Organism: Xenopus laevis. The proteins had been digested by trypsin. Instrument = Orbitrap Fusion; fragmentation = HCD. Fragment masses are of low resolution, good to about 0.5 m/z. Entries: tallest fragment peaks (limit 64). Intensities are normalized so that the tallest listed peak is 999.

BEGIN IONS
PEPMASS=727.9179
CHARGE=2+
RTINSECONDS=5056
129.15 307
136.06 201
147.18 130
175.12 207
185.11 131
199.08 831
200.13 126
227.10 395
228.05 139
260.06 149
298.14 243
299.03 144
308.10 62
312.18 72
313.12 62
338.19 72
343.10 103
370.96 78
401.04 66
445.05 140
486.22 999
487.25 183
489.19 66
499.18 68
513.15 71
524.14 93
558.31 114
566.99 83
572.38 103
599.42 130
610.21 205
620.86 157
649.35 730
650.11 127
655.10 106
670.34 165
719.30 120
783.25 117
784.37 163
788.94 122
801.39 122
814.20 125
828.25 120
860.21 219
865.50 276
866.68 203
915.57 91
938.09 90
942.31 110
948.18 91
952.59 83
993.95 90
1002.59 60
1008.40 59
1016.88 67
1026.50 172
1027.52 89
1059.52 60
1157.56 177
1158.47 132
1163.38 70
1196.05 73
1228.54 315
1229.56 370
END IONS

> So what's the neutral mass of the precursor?
1453.821 Da; that is (m/z − 1.00728) times 2.

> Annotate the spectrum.
* 147.18 = y1 +K
* 260.06 = y2 +L
* 486.22 = y4 +PE
* 599.42 = y5 +L
* 670.34 = y6 +A
* 784.37 = y7 +N
* 1026.50 = y9 +EL
* 1157.56 = y10 +M
* 1228.54 = y11 +A
* 227.10 = b2 +II
* 298.14 = b3 +A
* 558.31 = b5 +ME
* 129.15 = y1-H2O
* 1008.40 = y9-H2O
* 199.08 = a2
* 401.04 = a4
* 487.25 = y4 iso1
* 1027.52 = y9 iso1
* 1158.47 = y10 iso1

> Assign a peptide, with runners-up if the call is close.
IIAMELNALPELK
Confidence: 99%

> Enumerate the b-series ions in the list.
b2, b3 and b5.